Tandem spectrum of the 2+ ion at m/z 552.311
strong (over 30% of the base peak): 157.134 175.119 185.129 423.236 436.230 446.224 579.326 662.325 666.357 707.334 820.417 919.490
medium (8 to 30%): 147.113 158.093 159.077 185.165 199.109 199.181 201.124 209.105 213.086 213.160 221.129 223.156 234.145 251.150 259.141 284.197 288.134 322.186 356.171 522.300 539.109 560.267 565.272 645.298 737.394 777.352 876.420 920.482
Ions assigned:
- 147.113: y1
- 157.134: a2
- 185.129: b2
- 234.145: y2
- 284.197: b3
- 446.224: y4
- 560.267: y5
- 707.334: y6
- 820.417: y7
- 919.490: y8
ID: AIVLFNPDSK [firm]
Modifications: none
Explained intensity: 35%
Backbone bonds with an ion: 7 of 9
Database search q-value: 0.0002
Species: Rattus norvegicus
Neutral mass: 1102.607 Da

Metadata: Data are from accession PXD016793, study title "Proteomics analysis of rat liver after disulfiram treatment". The sample comes from Rattus norvegicus. Sample conditions: strain: Sprague-Dawley; material: liver; treatment: disulfiram; dose: 100 mg/kg body weight; medium: standard diet; time: 12 weeks. Enzymatic digestion was performed using trypsin. Which instrument and fragmentation? Q Exactive and HCD.